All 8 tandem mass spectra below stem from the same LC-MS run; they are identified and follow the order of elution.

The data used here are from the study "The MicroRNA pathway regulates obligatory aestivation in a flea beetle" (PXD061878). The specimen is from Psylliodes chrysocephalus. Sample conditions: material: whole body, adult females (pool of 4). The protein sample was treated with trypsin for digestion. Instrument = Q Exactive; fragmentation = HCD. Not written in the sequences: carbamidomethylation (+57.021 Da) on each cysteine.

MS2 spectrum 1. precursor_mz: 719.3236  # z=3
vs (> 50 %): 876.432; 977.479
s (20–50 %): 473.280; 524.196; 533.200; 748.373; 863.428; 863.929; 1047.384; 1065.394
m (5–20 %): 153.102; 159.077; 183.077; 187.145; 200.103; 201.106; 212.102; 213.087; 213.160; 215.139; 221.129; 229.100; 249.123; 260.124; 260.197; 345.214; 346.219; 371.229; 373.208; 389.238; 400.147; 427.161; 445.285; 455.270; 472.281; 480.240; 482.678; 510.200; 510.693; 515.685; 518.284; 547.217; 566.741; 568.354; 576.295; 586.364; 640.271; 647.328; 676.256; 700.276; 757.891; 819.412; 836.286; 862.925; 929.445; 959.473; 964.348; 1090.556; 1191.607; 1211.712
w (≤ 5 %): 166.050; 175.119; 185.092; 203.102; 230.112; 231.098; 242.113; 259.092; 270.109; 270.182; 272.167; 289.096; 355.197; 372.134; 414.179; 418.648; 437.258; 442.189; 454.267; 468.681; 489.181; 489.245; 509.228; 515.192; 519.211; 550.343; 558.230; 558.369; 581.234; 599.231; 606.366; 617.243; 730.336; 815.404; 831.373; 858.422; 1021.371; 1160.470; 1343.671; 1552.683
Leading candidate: MMHFECQTITGATEEEIK as its M+1 isotope (confidence 0.99)
Elemental formula: C90H143N23O32S3
Protein's organism: Psylliodes chrysocephalus
Annotated peaks: 977.479: y9, 876.432: y8, 524.196: b8-H2O²⁺, 1047.384: b8-H2O, 748.373: y6, 1065.394: b8, 533.200: b8²⁺, 819.412: y7, 400.147: b3, 964.348: b7, 676.256: b5, 373.208: int. TITG, 647.328: y5, 836.286: b6, 518.284: y4, 1090.556: y10, 187.145: int. TI-CO, 260.197: y2, 482.678: b7²⁺, 215.139: int. TI, 640.271: b10²⁺, 159.077: int. TG, 959.473: y9-H2O, 547.217: b4, 480.240: y9-H2O²⁺, 212.102: int. QT-H2O, 371.229: y3-H2O, 389.238: y3, 213.087: int. TE-H2O, 1191.607: y11, 230.112: int. QT, 858.422: y8-H2O, 418.648: b6²⁺, 489.245: y9²⁺, 259.092: int. EE, 203.102: int. TE-CO, 231.098: int. TE, 581.234: b9-NH3²⁺, 414.179: int. HFE, 289.096: int. CQ, 489.181: int. TEEE, 1160.470: b9-H2O

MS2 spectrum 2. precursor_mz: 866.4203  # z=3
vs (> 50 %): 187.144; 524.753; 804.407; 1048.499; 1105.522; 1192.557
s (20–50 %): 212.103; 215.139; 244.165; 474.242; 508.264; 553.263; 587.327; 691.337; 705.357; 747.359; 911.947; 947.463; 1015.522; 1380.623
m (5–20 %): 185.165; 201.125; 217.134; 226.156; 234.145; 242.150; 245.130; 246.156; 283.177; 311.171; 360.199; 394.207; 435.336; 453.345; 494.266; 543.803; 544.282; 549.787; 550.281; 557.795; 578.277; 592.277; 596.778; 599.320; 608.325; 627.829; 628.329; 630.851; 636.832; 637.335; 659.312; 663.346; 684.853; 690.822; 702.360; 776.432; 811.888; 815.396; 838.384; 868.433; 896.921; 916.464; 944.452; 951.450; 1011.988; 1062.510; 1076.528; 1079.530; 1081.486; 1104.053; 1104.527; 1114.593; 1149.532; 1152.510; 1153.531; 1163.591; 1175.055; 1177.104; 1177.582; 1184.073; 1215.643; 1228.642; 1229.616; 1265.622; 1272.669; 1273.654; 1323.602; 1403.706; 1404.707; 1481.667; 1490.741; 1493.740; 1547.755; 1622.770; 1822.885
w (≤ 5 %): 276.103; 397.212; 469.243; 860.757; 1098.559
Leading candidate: VPEDHLLPNVTGMSGPFGCLNNAR as its M+2 isotope (confidence 0.98)
Elemental formula: C111H175N33O35S2
Protein's organism: Psylliodes chrysocephalus
Annotated peaks: 1048.499: y9, 1105.522: y10, 524.753: y9²⁺, 1192.557: y11, 1380.623: y13, 553.263: y10²⁺, 508.264: b9²⁺, 747.359: y6, 705.357: int. PEDHLL, 691.337: b6, 1015.522: b9, 587.327: y5, 474.242: y4, 212.103: int. PN, 951.450: y8, 637.335: b12²⁺ M+1, 636.832: b12²⁺, 1114.593: b10, 1272.669: b12, 628.329: b12-NH3²⁺, 627.829: b12-H2O²⁺, 557.795: b10²⁺, 217.134: int. PF-CO, 311.171: int. PNV, 596.778: y11²⁺, 599.320: b11-H2O²⁺, 944.452: y18-NH3²⁺, 1481.667: y14, 1547.755: b15, 1323.602: y12, 246.156: y2, 1404.707: b13 M+1, 360.199: y3, 592.277: int. PEDHL, 663.346: a6, 702.360: b13²⁺, 1490.741: b14, 608.325: b11²⁺, 1215.643: b11, 690.822: y13²⁺, 245.130: int. PF, 201.125: int. VT, 1403.706: b13, 276.103: int. GMS, 469.243: int. PNVTG

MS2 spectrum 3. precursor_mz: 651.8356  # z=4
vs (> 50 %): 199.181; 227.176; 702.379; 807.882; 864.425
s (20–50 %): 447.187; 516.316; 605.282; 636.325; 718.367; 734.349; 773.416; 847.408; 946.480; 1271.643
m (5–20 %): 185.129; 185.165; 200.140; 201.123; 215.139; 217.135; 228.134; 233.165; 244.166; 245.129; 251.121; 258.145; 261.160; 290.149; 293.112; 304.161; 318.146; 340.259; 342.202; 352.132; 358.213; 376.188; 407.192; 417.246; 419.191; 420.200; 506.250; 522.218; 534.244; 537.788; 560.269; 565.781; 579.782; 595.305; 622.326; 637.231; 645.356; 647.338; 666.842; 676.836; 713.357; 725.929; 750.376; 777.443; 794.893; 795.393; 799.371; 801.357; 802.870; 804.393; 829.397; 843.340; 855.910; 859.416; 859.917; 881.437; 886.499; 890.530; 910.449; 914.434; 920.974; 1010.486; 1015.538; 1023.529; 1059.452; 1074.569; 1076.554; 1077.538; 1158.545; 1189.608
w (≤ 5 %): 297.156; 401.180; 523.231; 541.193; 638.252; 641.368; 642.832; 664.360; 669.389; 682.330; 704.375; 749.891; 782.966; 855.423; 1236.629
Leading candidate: FKHESGDLPFIPGYELAGEVIER as its M+1 isotope (confidence 0.99)
Elemental formula: C120H179N29O36
Protein's organism: Psylliodes chrysocephalus
Annotated peaks: 702.379: y6, 773.416: y7, 447.187: int. PGYE, 1271.643: b11, 636.325: b11²⁺, 516.316: y4, 579.782: b10²⁺, 859.917: b15²⁺ M+1, 417.246: y3, 886.499: y8, 859.416: b15²⁺, 914.434: b8, 318.146: int. PGY, 506.250: b9²⁺, 713.357: b13²⁺, 795.393: b14²⁺ M+1, 645.356: y5, 794.893: b14²⁺, 560.269: int. PGYEL, 304.161: y2, 358.213: int. LPF, 342.202: int. EVI, 666.842: y12²⁺, 1015.538: y9, 801.357: b7, 401.180: b7²⁺

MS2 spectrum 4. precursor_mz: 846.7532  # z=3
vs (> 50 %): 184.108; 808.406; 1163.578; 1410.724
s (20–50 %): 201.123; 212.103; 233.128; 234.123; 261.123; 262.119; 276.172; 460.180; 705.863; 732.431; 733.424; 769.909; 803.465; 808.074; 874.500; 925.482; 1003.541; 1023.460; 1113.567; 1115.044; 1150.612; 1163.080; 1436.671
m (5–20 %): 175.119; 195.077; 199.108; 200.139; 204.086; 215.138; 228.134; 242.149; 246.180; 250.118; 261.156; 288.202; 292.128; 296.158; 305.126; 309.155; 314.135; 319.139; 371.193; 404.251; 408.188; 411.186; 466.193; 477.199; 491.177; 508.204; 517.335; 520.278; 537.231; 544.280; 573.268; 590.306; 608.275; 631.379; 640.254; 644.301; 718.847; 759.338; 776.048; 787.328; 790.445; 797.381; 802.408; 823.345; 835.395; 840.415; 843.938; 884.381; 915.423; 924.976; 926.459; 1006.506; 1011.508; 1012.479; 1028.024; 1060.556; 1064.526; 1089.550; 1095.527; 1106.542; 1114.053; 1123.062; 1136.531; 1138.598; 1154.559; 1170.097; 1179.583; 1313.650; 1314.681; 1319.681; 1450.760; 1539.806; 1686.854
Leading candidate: NPPTDYYFKPYFEAATDLGTVK as its M+1 isotope (confidence 0.85); alternatively another sequence or form (confidence 0.15)
Elemental formula: C120H169N25O36
Protein's organism: Psylliodes chrysocephalus
Annotated peaks: 1163.578: y20²⁺, 184.108: a2, 212.103: b2, 925.482: y16²⁺, 1115.044: y19²⁺, 1064.526: y18²⁺, 404.251: y4, 776.048: y20³⁺, 314.135: int. PTD, 787.328: int. PTDYYF, 840.415: prec-H2O³⁺, 1154.559: y20-H2O²⁺, 411.186: int. PPTD, 477.199: int. PTDY, 309.155: b3, 843.938: y15²⁺, 292.128: b3-NH3, 1539.806: y14, 517.335: y5, 246.180: y2, 195.077: b2-NH3, 608.275: int. PYFEA, 1314.681: y12, 1686.854: y15, 1106.542: y19-NH3²⁺, 508.204: b5-NH3, 296.158: int. PPT

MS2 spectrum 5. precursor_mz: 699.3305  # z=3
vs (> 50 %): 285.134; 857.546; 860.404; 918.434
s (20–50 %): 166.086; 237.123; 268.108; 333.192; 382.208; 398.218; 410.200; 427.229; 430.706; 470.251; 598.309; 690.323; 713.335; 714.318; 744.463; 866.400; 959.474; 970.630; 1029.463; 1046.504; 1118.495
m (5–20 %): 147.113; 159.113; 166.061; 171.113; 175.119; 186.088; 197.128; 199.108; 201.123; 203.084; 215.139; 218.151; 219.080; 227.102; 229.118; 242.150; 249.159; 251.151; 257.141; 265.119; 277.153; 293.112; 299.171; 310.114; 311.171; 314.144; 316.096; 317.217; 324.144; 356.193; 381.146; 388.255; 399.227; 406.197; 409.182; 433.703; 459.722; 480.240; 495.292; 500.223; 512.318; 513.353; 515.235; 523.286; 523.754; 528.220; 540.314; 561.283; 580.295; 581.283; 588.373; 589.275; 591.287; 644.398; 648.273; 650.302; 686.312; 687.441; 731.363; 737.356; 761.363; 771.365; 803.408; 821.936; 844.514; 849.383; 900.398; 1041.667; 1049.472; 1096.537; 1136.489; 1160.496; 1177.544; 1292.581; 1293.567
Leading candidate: FHLYELDMSVFDQHWK as its M+1 isotope (confidence 0.99)
Elemental formula: C99H135N23O26S
Protein's organism: Psylliodes chrysocephalus
Annotated peaks: 285.134: b2, 860.404: y6, 918.434: b7, 398.218: b3, 713.335: y5, 690.323: b5, 1046.504: y8, 333.192: y2, 959.474: y7, 1118.495: b9-H2O, 470.251: y3, 430.706: y6²⁺, 598.309: y4, 803.408: b6, 1049.472: b8, 257.141: a2, 147.113: y1, 406.197: int. LYE, 293.112: int. YE, 249.159: int. LY-CO, 528.220: int. FDQH, 581.283: y4-NH3, 561.283: b4, 277.153: int. LY, 1177.544: y9, 1292.581: y10, 229.118: int. LD, 480.240: y7²⁺, 324.144: int. HW, 251.151: int. HL, 523.754: y8²⁺, 219.080: int. MS, 459.722: b7²⁺, 265.119: int. YE-CO, 589.275: y9²⁺, 849.383: y13²⁺, 201.123: int. LD-CO, 580.295: y4-H2O

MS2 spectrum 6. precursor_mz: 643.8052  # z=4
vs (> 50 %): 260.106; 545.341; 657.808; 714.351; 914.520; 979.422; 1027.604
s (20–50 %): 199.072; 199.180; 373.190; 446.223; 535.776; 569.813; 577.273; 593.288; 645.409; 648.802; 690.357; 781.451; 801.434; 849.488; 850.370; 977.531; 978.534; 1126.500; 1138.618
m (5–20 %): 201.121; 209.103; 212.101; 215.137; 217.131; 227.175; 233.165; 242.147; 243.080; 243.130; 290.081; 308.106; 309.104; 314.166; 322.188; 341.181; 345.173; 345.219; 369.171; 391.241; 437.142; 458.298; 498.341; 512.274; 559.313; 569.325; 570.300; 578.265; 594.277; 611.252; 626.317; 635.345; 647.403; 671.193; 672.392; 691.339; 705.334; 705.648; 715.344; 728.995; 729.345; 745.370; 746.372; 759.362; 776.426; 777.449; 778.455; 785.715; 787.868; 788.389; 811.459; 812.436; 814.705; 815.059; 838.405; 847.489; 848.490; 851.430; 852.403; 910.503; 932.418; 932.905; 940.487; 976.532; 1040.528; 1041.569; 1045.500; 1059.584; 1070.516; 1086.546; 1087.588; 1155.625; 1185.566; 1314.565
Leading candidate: ESGLAHLCEFIEDCEHVSLAVR as its M+1 isotope (confidence 0.99)
Elemental formula: C109H171N31O37S2
Protein's organism: Psylliodes chrysocephalus
Annotated peaks: 657.808: y11²⁺, 714.351: y12²⁺, 545.341: y5, 979.422: b9-H2O, 593.288: y10²⁺, 648.802: y11-H2O²⁺, 690.357: b7-H2O, 1126.500: b10-H2O, 535.776: y9²⁺, 577.273: b6-H2O, 199.072: b2-H2O, 785.715: y20³⁺, 345.219: y3, 391.241: y7²⁺, 910.503: y8, 852.403: y14²⁺, 705.334: y17³⁺, 322.188: int. LAH, 1185.566: y10, 932.418: y15²⁺, 369.171: b4-H2O

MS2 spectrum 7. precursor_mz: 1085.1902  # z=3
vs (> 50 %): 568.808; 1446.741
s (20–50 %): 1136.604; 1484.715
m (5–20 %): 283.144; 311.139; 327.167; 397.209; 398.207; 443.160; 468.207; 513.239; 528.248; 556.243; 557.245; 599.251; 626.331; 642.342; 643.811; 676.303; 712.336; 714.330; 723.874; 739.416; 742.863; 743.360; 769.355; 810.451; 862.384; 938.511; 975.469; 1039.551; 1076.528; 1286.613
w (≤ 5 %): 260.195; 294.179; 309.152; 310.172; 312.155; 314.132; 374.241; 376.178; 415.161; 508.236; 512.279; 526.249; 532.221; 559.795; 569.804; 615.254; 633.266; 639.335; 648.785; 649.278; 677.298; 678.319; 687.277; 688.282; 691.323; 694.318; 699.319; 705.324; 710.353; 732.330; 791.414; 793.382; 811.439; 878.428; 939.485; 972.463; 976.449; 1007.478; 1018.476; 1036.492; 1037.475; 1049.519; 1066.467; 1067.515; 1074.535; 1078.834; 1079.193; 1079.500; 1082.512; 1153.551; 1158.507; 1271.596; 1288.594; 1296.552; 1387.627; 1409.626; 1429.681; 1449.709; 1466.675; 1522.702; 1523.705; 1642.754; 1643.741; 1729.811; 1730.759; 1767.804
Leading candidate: TTEAETVKFECLLSGTPTPDVIWYHNDK as its M+2 isotope (confidence 0.99)
Elemental formula: C145H219N35O48S
Protein's organism: Psylliodes chrysocephalus
Annotated peaks: 1484.715: y12, 1286.613: y10, 643.811: y10²⁺, 862.384: y6, 743.360: y12²⁺ M+1, 513.239: y4, 397.209: int. TPTP, 742.863: y12²⁺, 676.303: y5, 975.469: y7, 714.330: b7-H2O, 1074.535: y8, 312.155: int. PDV, 1729.811: y15, 705.324: b12²⁺, 732.330: b7, 615.254: b6-H2O, 376.178: y3, 314.132: b3-H2O, 648.785: b11²⁺, 1049.519: y18-H2O²⁺, 1078.834: prec-NH3³⁺, 793.382: y13²⁺, 1296.552: b11, 1642.754: y14, 633.266: b6, 1429.681: b25-H2O²⁺, 532.221: b5

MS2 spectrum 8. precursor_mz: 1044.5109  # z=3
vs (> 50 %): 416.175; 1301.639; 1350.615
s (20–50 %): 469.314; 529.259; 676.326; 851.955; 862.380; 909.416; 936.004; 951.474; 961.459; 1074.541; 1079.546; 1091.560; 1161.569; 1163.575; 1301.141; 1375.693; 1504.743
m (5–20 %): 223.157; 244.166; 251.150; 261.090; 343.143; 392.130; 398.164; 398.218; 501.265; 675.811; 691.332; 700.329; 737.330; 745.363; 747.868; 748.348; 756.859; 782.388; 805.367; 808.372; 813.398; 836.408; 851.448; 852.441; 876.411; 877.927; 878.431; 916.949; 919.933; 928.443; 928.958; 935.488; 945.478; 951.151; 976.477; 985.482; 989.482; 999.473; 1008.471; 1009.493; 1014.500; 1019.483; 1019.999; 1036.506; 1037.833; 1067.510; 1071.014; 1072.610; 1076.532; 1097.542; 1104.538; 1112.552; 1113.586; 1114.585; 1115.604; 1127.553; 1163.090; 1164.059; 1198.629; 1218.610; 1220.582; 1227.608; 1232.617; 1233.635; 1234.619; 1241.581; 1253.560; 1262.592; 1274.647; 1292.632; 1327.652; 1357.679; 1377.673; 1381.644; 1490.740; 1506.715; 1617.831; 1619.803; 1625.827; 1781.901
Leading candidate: MFHLFEALNGNTHLETLSLVNCNLADR as its M+2 isotope (confidence 0.99)
Elemental formula: C136H213N39O42S2
Protein's organism: Psylliodes chrysocephalus
Annotated peaks: 416.175: b3, 1301.639: y23²⁺ M+1, 1161.569: y10, 529.259: b4, 862.380: y7, 1301.141: y23²⁺, 961.459: y8, 1504.743: y13, 1375.693: y12, 1074.541: y9, 676.326: b5, 878.431: b15²⁺ M+1, 748.348: y6, 251.150: int. HL, 1357.679: y24²⁺, 1227.608: y22²⁺, 1274.647: y11, 877.927: b15²⁺, 805.367: b6, 1617.831: y14, 1163.090: y21²⁺, 876.411: b7, 1292.632: y23-NH3²⁺, 398.164: b3-H2O, 1019.999: b18-NH3²⁺, 985.482: y17²⁺, 1076.532: b19-NH3²⁺, 501.265: a4, 756.859: b13²⁺, 223.157: int. HL-CO, 928.443: b16²⁺, 1490.740: y26-H2O²⁺, 989.482: b8, 919.933: b16-NH3²⁺, 1071.014: y19²⁺, 1218.610: y22-H2O²⁺, 1127.553: y20²⁺, 1262.592: b22-H2O²⁺, 1019.483: b18-H2O²⁺, 813.398: b14²⁺, 1037.833: prec-H2O³⁺, 398.218: int. FHL, 976.477: b17-NH3²⁺